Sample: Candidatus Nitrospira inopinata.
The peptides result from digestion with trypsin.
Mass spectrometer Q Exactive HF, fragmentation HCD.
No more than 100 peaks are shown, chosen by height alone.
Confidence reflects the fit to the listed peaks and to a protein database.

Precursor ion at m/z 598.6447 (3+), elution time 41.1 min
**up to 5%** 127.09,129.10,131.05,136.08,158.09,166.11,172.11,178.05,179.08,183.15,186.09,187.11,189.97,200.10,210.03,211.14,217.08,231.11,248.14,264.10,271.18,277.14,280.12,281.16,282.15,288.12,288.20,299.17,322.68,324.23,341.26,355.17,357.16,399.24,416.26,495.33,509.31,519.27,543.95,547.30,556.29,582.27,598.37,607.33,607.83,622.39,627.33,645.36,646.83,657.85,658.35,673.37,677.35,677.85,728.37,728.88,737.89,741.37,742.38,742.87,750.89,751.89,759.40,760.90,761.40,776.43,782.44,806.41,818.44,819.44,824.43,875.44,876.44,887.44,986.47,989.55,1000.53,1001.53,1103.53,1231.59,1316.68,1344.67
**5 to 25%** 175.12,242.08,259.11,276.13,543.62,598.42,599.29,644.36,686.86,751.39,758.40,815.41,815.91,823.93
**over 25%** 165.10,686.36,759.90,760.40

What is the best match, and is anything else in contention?
FQFGTGRLENPMQIR
Chance of being right: 99%

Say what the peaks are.
y1: 175.12
y2: 288.20
y3: 416.26
y4: 547.30
y5: 644.36
y5++: 322.68
y6: 758.40
y7: 887.44
y8: 1000.53
y10++: 607.33
y11++: 657.85
y12++: 686.36
y13++: 759.90
y14++: 823.93
b2: 276.13
y1-NH3: 158.09
y2-NH3: 271.18
y3-NH3: 399.24
y5-NH3: 627.33
y6-NH3: 741.37
y12-H2O++: 677.35
y12-NH3++: 677.85
y13-H2O++: 750.89
y13-NH3++: 751.39
y14-NH3++: 815.41
b2-NH3: 259.11
a2: 248.14
internal PMQ: 357.16
b2 M+1: 277.14
y10++ M+1: 607.83
y5 M+1: 645.36
y11++ M+1: 658.35
y12++ M+1: 686.86
y13-NH3++ M+1: 751.89
y6 M+1: 759.40
y13++ M+1: 760.40
y13++ M+2: 760.90
y13++ M+3: 761.40
y14-NH3++ M+1: 815.91
y14++ M+1: 824.43
y8 M+1: 1001.53

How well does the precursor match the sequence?
The calculated m/z equals 598.6420; accordingly, the error equals +4.5 ppm.

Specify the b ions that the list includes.
b2.